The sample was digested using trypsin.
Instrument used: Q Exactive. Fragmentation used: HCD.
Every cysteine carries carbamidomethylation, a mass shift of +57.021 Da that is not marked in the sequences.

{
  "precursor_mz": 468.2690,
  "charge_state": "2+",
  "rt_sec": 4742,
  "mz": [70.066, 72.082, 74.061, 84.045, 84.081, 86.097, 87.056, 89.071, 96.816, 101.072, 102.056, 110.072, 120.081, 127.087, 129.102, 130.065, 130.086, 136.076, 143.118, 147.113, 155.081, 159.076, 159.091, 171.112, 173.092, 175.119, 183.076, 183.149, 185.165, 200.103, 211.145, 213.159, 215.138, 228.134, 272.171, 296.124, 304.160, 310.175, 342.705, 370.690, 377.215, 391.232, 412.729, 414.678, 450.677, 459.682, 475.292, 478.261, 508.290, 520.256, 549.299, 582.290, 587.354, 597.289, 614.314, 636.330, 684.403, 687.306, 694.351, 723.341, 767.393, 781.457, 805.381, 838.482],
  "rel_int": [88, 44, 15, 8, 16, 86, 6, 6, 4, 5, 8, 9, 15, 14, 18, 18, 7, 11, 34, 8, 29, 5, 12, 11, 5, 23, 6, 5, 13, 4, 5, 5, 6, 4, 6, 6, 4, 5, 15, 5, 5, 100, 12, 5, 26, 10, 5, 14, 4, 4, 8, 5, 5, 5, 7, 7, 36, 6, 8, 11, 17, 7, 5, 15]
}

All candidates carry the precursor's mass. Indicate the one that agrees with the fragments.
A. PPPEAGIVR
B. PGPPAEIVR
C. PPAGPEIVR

Candidate B.

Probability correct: 98%
What each peak is: immonium P at 70.066 | immonium V at 72.082 | immonium E-18 at 84.045 | immonium L/I at 86.097 | immonium E at 102.056 | a2 at 127.087 | b2 at 155.081 | y1 at 175.119 | internal IV-28 at 185.165 | internal IV at 213.159 | y6^2 at 342.705 | y7^2 at 391.232 | y5 at 587.354 | y6 at 684.403 | y7 at 781.457 | y8 at 838.482